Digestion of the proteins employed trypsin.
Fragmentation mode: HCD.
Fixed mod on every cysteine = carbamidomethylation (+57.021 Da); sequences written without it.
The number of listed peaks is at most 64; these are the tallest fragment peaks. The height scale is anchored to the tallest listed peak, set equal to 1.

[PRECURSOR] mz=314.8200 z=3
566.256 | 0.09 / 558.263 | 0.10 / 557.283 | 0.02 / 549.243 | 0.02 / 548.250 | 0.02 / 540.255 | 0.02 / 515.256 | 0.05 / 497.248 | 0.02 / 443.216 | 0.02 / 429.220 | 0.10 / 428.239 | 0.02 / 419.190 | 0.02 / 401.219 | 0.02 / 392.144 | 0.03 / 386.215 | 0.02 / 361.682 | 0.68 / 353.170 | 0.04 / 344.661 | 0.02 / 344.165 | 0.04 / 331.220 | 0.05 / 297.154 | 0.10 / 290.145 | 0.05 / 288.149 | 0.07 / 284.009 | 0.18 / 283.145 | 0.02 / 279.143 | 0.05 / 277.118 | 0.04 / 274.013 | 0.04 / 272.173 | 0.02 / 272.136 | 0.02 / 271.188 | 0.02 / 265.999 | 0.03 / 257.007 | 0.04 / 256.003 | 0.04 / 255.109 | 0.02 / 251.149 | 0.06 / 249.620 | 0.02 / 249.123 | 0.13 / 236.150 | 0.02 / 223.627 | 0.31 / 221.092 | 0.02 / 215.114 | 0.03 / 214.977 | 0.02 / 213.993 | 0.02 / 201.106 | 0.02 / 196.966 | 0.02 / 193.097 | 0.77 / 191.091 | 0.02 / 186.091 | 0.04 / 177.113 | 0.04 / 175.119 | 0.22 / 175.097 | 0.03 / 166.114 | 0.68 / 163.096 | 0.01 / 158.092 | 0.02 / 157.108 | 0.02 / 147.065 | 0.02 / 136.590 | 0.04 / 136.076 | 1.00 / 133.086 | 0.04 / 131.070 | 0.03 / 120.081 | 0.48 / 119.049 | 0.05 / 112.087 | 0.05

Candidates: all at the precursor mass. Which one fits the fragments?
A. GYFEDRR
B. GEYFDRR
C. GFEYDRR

Candidate A: GYFEDRR.

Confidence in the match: near certain
Fragment assignments:
ion	m/z
Imm-R-NH3	112.087
Imm-F	120.081
Imm-Y	136.076
y1-H2O+	157.108
y1-NH3+	158.092
y2++	166.114
y1+	175.119
a2+	193.097
y3-NH3++	215.114
b2+	221.092
y3++	223.627
FE-CO internal	249.123
DR internal	272.136
FE internal	277.118
y4-H2O++	279.143
y4++	288.149
y2+	331.220
y5-NH3++	353.170
y5++	361.682
FED internal	392.144
y3-H2O+	428.239
y3-NH3+	429.220
y6++	443.216
y4-H2O+	557.283
y4-NH3+	558.263